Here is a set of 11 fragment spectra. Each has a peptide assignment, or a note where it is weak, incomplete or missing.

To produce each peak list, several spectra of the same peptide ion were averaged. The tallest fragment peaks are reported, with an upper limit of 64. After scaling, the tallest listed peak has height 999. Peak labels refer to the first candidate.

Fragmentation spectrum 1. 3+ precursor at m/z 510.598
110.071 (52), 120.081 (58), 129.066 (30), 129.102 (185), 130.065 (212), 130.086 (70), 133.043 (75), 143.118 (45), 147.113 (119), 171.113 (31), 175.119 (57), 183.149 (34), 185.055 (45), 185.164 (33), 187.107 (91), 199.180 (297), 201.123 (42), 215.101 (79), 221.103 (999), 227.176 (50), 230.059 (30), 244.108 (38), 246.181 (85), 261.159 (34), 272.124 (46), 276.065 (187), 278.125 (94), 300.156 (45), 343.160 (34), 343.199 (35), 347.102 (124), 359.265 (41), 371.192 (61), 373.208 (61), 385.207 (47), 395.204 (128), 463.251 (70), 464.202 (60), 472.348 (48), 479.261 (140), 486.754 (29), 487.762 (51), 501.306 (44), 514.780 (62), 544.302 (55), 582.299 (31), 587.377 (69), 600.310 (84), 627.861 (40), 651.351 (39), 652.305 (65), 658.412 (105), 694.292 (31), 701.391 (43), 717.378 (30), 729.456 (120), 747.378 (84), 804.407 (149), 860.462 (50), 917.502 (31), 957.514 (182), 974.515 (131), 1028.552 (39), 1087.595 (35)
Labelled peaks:
  199.180 a2
  129.102 y1-H2O
  957.514 y8
  479.261 y8(2+)
  347.102 internal C(+57.02)DA
  147.113 y1
  600.310 y5
  747.378 y6
  133.043 imm C(cam)
  130.086 y1-NH3
  463.251 y4
  652.305 y11(2+)
  514.780 y9(2+)
  120.081 imm F
  110.071 imm H
  227.176 b2
  860.462 y7
  1028.552 y9
  582.299 y5-H2O
Ranking: {"LIC(+57.02)DAPLFHSQTK": 0.99}

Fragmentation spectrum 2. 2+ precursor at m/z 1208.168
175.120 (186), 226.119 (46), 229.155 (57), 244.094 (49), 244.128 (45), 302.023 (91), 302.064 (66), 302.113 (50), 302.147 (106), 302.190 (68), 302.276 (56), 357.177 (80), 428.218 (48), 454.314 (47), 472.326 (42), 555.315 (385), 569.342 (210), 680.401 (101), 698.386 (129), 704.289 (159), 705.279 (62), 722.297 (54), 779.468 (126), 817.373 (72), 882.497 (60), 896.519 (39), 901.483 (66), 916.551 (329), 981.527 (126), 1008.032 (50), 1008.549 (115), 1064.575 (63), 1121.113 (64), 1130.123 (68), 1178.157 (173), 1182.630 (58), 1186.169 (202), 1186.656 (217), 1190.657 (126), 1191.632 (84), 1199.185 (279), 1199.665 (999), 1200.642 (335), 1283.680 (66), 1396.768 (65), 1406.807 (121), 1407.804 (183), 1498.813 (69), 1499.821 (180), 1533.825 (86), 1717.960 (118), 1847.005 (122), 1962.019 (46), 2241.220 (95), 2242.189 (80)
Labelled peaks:
  1199.665 prec-NH3(2+)
  1199.185 prec-H2O(2+)
  569.342 b5
  175.120 y1
  698.386 b6
  981.527 y17(2+)
  1847.005 y16
  1717.960 y15
  1008.549 b18(2+) iso1
  2241.220 b20
  1533.825 y13
  2242.189 b20 iso1
  1283.680 y11
  1396.768 y12
  1121.113 b20(2+)
  1064.575 b19(2+)
  882.497 b8
  1182.630 y10
  1008.032 b18(2+)
  454.314 b4
  1962.019 y17
  896.519 y7
Ranking: {"LIARDEALHLTGTQHMLNLLR": 0.99}

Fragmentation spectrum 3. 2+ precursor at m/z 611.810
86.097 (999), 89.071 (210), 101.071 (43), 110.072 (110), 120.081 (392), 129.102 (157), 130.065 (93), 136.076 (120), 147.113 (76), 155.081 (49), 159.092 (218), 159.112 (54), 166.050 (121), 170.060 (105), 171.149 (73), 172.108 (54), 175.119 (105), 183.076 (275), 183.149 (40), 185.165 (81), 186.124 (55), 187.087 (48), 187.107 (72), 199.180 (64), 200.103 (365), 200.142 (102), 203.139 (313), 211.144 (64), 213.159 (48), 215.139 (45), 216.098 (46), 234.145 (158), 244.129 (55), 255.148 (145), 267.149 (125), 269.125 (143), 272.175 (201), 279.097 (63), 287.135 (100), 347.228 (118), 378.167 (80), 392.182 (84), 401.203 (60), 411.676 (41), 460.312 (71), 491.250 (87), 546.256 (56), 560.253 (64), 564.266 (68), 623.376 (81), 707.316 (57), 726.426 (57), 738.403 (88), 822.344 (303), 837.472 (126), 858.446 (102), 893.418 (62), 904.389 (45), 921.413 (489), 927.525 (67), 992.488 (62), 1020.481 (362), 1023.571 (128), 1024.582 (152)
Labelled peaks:
  86.097 imm L/I
  921.413 b8
  120.081 imm F
  1020.481 b9
  203.139 y2
  822.344 b7
  560.253 b5
  992.488 a9
  893.418 a8
  707.316 b6
  186.124 b2
  904.389 b8-NH3
  411.676 b7(2+)
Ranking: {"KGEMNFDVVIA": 0.99}

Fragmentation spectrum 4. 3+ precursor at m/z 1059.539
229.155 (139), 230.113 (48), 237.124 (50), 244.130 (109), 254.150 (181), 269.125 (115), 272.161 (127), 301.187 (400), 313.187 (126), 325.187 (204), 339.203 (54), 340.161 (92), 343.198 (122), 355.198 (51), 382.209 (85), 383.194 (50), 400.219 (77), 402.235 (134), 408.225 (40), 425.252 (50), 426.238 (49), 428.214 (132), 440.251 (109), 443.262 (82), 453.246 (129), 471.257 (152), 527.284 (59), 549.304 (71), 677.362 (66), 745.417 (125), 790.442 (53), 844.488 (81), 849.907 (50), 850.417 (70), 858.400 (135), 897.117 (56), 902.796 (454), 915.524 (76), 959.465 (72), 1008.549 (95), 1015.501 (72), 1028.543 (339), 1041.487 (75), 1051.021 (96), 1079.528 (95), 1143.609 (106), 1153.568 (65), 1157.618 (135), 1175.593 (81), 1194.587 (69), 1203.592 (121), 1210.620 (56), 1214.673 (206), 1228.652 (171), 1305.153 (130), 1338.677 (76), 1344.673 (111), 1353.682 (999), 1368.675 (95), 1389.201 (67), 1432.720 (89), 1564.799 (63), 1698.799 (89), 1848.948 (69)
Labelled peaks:
  1353.682 y25(2+)
  301.187 y3
  325.187 internal QPV
  471.257 b5
  402.235 y4
  1305.153 y24(2+)
  453.246 b5-H2O
  313.187 b3
  1344.673 y25-H2O(2+)
  1008.549 y9
  1368.675 y13
  1432.720 y27(2+)
  382.209 b4-H2O
  443.262 a5
  400.219 b4
  549.304 y5
  1848.948 y17
  1389.201 y26(2+)
  677.362 y6
  1564.799 y15
  1210.620 y11
  790.442 y7
  355.198 internal PVSA
  383.194 b4-NH3
Ranking: {"LAQSAPPYGNTIDRQPVSASDFALQFTPGK": 0.90}

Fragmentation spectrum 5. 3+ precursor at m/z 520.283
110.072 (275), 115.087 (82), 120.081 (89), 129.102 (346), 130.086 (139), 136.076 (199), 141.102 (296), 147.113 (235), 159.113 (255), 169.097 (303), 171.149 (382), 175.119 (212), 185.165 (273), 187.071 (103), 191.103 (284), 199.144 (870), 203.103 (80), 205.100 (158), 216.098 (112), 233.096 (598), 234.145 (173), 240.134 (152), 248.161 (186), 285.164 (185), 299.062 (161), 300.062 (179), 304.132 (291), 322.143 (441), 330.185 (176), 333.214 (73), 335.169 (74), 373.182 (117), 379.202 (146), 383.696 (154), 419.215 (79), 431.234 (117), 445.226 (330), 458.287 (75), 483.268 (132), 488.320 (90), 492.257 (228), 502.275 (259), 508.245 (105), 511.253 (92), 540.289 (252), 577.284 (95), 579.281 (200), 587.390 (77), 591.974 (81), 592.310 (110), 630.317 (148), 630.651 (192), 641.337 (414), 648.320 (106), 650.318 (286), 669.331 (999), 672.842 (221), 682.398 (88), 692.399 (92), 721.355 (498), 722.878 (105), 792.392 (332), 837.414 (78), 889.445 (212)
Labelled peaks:
  110.072 imm H
  175.119 y1
  136.076 imm Y
  240.134 b2-NH3
  431.234 y7-NH3(2+)
  488.320 y4
  120.081 b2-H2O(2+)
  587.390 y5
Ranking: {"KQGTHEYQVLVTR": 0.90}

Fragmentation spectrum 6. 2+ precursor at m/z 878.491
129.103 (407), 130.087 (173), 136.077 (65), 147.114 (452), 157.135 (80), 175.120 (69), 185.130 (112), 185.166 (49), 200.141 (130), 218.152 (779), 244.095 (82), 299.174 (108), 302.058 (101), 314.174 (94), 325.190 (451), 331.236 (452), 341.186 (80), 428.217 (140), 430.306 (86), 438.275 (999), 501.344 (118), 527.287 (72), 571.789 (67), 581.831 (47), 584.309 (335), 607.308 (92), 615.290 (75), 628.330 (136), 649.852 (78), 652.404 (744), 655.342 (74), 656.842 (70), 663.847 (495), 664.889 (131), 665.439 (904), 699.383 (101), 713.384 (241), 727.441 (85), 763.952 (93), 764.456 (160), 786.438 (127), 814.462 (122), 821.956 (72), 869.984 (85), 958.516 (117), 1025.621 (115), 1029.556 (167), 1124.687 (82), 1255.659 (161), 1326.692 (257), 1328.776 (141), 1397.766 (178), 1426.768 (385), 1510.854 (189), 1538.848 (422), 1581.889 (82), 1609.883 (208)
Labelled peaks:
  218.152 y2
  663.847 b13(2+)
  331.236 y3
  147.114 y1
  1538.848 b15
  129.103 y1-H2O
  1326.692 b13
  713.384 b14(2+)
  1609.883 b16
  1510.854 a15
  130.087 y1-NH3
  1029.556 b10
  1255.659 b12
  1328.776 y13
  428.217 b4
  628.330 b12(2+)
  664.889 y13(2+)
  200.141 y2-H2O
  786.438 y15(2+)
  501.344 y5
  958.516 b9
  1025.621 y10
  185.130 b2
  299.174 b3
  430.306 y4
  727.441 y7
  869.984 prec-NH3(2+)
  244.095 internal NE
  1124.687 y11
  1581.889 a16
  157.135 a2
  655.342 b13-NH3(2+)
  821.956 y16(2+)
Ranking: {"LANEGFVARAPEAVIAK": 0.99}

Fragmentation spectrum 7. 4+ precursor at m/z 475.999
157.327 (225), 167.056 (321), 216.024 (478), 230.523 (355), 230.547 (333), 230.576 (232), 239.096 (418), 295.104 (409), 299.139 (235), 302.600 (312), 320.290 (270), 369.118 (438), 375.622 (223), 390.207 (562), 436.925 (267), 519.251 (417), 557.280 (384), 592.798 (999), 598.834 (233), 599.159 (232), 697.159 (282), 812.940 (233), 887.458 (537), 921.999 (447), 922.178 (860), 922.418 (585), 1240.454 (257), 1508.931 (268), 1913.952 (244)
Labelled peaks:
  592.798 b11(2+)
  390.207 y4
  887.458 b8
  519.251 y5
  557.280 b10(2+)
Ranking: {"LHRANSHAPEAVVEGASR": 0.90}

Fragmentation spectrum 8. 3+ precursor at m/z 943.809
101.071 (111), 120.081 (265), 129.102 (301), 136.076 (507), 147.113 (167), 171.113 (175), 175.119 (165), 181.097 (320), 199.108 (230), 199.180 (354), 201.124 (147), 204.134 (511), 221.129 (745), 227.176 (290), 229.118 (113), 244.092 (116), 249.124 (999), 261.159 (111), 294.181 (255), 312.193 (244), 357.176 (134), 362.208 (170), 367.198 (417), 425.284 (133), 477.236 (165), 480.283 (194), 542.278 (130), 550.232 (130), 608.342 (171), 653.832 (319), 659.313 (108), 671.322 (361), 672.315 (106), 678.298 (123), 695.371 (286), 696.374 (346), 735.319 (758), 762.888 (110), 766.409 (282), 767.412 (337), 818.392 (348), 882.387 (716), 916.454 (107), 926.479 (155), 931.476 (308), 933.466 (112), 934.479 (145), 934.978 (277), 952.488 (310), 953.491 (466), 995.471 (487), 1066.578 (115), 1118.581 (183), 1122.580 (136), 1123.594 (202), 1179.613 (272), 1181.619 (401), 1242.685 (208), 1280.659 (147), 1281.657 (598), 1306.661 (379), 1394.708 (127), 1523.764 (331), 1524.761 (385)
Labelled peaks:
  735.319 y6
  882.387 y7
  136.076 imm Y
  995.471 y8
  1524.761 b13 iso1
  1306.661 y11
  671.322 y6-CH4SO
  199.180 a2
  818.392 y7-CH4SO
  1523.764 b13
  653.832 y11(2+)
  931.476 y8-CH4SO
  227.176 b2
  120.081 imm F
  294.181 internal PTI-H2O
  312.193 internal PTI
  1118.581 b10
  175.119 y1
  542.278 b5
  1394.708 b12
  678.298 y5
  101.071 imm Q
  672.315 y6-CH4SO iso1
Ranking: {"LLEGELKDGYYLEPTILFGQNNM(+15.99)R": 0.99}

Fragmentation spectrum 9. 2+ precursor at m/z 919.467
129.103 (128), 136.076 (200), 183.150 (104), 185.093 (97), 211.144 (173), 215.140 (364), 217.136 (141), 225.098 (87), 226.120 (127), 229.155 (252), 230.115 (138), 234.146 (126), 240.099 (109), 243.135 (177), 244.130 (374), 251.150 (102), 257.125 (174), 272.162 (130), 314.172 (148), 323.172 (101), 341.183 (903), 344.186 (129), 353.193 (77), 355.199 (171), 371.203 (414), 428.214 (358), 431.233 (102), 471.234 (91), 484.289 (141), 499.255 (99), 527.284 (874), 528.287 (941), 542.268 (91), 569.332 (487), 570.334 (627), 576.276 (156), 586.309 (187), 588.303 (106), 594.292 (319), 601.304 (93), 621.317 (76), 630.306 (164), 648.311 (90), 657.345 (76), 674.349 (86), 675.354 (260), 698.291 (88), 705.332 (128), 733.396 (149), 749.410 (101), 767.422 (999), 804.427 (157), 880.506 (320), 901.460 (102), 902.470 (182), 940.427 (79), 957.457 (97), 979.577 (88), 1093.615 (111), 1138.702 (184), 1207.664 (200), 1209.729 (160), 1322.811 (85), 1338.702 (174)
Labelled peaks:
  767.422 y6
  215.140 a2
  880.506 y7
  243.135 b2
  484.289 y4
  129.103 y1-H2O
  234.146 y2
  1093.615 y9
  749.410 y6-H2O
  499.255 b4
  979.577 y8
  940.427 b8-H2O
  353.193 y3-H2O
  621.317 internal PWLHS
Ranking: {"LEQQMN(+0.98)NVLPWLHSK": 0.75, "LEQ(+0.98)QMNNVLPWLHSK": 0.05, "LEQQ(+0.98)MNNVLPWLHSK": 0.05, "LEQQMNN(+0.98)VLPWLHSK": 0.05}

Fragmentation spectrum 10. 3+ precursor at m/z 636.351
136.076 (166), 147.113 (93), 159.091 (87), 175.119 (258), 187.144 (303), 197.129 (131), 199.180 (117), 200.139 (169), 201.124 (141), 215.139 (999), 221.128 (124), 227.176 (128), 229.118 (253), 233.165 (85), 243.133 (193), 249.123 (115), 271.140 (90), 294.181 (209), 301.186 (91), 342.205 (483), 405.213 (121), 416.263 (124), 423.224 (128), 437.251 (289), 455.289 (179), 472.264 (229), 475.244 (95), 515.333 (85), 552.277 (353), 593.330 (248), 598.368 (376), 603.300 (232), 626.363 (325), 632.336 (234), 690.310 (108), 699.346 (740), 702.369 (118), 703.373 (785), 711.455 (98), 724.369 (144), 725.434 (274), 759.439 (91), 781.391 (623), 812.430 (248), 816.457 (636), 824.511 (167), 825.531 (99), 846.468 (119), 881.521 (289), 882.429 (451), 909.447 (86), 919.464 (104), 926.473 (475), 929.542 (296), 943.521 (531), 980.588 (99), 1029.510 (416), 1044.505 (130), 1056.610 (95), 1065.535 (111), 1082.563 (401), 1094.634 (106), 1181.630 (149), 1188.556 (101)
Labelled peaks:
  699.346 y5
  598.368 a6
  552.277 y4
  626.363 b6
  437.251 y3
  881.521 b9
  725.434 b7
  175.119 y1
  812.430 y6
  632.336 y11-H2O(2+)
  136.076 imm Y
  1065.535 y9-H2O
  980.588 b10
  271.140 internal GVN
  909.447 y7-H2O
Ranking: {"KVGVNQVVGVN(+0.98)LFDVYR": 0.75, "KVGVN(+0.98)QVVGVNLFDVYR": 0.25}

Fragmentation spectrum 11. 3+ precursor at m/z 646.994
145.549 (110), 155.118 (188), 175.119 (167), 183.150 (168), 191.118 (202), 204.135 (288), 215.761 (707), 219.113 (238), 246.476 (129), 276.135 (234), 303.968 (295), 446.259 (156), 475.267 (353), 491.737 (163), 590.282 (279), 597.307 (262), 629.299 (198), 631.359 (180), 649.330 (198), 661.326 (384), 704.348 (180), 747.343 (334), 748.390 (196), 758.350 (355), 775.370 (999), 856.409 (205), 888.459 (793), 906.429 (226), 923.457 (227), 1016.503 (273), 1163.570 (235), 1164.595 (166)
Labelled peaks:
  775.370 y7
  888.459 y8
  661.326 y6
  758.350 y7-NH3
  475.267 y4
  747.343 y14(2+)
  204.135 y2
  590.282 y5
  1016.503 y9
  219.113 internal AF
  1163.570 y10
  276.135 internal FQ
  923.457 b9
  906.429 b9-NH3
  856.409 y16(2+)
  191.118 internal AF-CO
  1164.595 b11
  446.259 b4
Ranking: {"KVAFSGGEFQLNADRDGK": 0.99}

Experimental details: Sample organism: Escherichia coli. Method used for fragmentation: HCD.